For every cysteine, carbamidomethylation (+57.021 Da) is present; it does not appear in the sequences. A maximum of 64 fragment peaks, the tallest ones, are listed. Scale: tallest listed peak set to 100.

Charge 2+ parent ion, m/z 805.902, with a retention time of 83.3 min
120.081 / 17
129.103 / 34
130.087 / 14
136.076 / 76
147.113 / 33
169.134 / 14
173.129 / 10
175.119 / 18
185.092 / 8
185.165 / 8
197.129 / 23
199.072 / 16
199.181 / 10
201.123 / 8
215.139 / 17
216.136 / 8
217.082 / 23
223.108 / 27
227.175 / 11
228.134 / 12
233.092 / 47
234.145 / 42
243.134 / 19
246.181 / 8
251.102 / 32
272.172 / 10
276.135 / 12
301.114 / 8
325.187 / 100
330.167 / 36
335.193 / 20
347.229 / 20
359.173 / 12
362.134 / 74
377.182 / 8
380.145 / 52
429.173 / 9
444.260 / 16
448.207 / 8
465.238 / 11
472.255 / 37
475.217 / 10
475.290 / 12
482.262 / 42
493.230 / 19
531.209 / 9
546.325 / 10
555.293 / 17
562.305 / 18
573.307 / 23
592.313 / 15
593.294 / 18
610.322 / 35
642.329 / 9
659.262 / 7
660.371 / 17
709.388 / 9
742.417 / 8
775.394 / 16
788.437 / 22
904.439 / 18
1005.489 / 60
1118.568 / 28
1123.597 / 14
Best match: YSELLTEDNAQISK (confidence 99%)
Molecular formula: C69H111N17O27
Calculated monoisotopic mass: 1609.7835 Da
Share of listed intensity explained: 61%
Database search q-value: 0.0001
From protein: Tetratricopeptide repeat protein 38 (CELE_Y54G11A.4, Q9XW02)
Location: 352-365
Neutral mass: 1609.789 Da
Order not fixed by the main ion series: Y1-S2
Interpreted peaks: 129.103 = y1-H2O; 130.087 = y1-NH3; 136.076 = immonium Y; 147.113 = y1; 173.129 = internal-IS-CO; 197.129 = internal-LT-H2O; 199.072 = internal-SE-H2O; 199.181 = internal-LL-CO; 201.123 = internal-IS; 215.139 = internal-LT; 216.136 = y2-H2O; 217.082 = internal-SE; 223.108 = a2; 227.175 = internal-LL; 233.092 = b2-H2O; 234.145 = y2; 243.134 = internal-EL; 251.102 = b2; 301.114 = internal-DNA; 330.167 = internal-SEL; 347.229 = y3; 362.134 = b3-H2O; 380.145 = b3; 429.173 = internal-DNAQ; 465.238 = a4; 475.217 = b4-H2O; 475.290 = y4; 493.230 = b4; 546.325 = y5; 660.371 = y6; 775.394 = y7; 904.439 = y8; 1005.489 = y9; 1118.568 = y10

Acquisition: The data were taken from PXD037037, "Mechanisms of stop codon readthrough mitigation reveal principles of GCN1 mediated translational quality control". Species in the dataset: Caenorhabditis elegans and Homo sapiens. The digestion used trypsin. The instrument was Q Exactive HF, and the fragmentation method was HCD.